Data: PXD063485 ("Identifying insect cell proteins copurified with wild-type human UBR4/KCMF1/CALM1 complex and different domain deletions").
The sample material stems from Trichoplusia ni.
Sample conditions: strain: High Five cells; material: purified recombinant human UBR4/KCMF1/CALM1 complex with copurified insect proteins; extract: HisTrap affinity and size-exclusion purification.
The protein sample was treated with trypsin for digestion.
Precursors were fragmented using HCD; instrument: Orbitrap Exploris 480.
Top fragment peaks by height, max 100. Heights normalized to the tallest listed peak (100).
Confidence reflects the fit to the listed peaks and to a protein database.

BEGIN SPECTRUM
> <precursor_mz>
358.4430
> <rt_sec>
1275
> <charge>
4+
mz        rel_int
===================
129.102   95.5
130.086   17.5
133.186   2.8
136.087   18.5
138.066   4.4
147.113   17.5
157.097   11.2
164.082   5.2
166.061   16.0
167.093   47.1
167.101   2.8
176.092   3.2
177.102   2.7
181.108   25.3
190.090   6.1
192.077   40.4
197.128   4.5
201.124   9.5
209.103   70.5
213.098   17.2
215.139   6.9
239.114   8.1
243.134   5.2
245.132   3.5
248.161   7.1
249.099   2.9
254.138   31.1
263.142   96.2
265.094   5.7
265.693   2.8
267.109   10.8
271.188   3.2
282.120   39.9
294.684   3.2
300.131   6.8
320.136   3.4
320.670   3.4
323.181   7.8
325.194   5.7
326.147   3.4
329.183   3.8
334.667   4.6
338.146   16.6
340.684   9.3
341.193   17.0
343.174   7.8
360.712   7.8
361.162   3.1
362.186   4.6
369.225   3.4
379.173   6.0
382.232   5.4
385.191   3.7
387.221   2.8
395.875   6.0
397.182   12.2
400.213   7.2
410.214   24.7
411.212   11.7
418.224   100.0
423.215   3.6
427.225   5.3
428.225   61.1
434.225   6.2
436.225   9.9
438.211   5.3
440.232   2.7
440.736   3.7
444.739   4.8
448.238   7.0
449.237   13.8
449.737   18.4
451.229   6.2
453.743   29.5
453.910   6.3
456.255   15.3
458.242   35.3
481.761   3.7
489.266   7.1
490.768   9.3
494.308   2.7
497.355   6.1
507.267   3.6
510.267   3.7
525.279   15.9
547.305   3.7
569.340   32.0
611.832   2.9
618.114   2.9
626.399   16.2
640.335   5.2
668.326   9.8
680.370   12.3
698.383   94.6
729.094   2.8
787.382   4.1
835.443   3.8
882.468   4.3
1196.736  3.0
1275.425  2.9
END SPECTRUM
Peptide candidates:
* AHELIRADPSH[Carbamidomethyl]K, fairly confident
Modifications: carbamidomethylation on H11
Calculated monoisotopic mass: 1429.7426 Da
Cleavages seen: 10 of 11
Protein's organism: Trichoplusia ni
Order not fixed by the main ion series: A7-D8
Peaks accounted for:
m/z 147.11: y1
m/z 341.19: y2
m/z 428.23: y3
m/z 525.28: y4
m/z 263.14: y4(2+)
m/z 434.23: y7(2+)
m/z 490.77: y8(2+)
m/z 547.31: y9(2+)
m/z 611.83: y10(2+)
m/z 453.91: y11(3+)
m/z 340.68: y11(4+)
m/z 209.10: b2
m/z 338.15: b3
m/z 451.23: b4
m/z 360.71: b6(2+)
m/z 453.74: b8(2+)
m/z 129.10: y1-18
m/z 130.09: y1-17
m/z 323.18: y2-18
m/z 410.21: y3-18
m/z 507.27: y4-18
m/z 254.14: y4-18(2+)
m/z 481.76: y8-18(2+)
m/z 320.14: b3-18
m/z 387.22: b7-18(2+)
m/z 444.74: b8-18(2+)
m/z 181.11: a2
m/z 343.17: int(RAD)
m/z 361.16: int(PSH[Carbamidomethyl]-18)
m/z 379.17: int(PSH[Carbamidomethyl])
m/z 456.26: int(IRAD)